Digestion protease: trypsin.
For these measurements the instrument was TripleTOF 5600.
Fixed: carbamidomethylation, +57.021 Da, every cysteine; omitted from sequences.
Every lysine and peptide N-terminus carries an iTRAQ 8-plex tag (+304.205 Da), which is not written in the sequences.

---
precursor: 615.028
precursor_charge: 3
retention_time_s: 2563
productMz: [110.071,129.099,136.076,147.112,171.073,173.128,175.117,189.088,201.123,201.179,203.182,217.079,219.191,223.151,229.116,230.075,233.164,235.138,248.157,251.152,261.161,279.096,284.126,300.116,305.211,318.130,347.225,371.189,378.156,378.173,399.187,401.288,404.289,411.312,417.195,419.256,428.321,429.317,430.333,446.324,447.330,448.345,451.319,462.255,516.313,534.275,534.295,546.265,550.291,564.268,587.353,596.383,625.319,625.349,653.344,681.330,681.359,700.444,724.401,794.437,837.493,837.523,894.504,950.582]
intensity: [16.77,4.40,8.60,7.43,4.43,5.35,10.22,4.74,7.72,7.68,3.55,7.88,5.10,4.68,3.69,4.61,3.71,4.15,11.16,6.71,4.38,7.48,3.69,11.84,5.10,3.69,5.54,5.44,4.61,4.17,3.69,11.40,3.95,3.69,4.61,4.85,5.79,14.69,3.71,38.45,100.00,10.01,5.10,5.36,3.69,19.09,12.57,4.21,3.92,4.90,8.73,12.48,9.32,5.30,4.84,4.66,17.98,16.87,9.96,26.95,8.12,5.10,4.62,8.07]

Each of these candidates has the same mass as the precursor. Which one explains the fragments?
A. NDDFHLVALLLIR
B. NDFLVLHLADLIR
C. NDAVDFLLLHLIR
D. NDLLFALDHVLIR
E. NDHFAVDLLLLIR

NDFLVLHLADLIR, candidate B. Matching the b and y ions to the spectrum gives 4 for A, 11 for B, 4 for C, 4 for D and 4 for E.

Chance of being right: 99%
Assigned peaks:
ion	m/z
y1	175.117
y3	401.288
y4	516.313
y5	587.353
y6	700.444
y7	837.493
y8	950.582
b1	419.256
b2	534.275
b3	681.359
b4	794.437
a3	653.344
H immonium	110.071
tag ion	305.211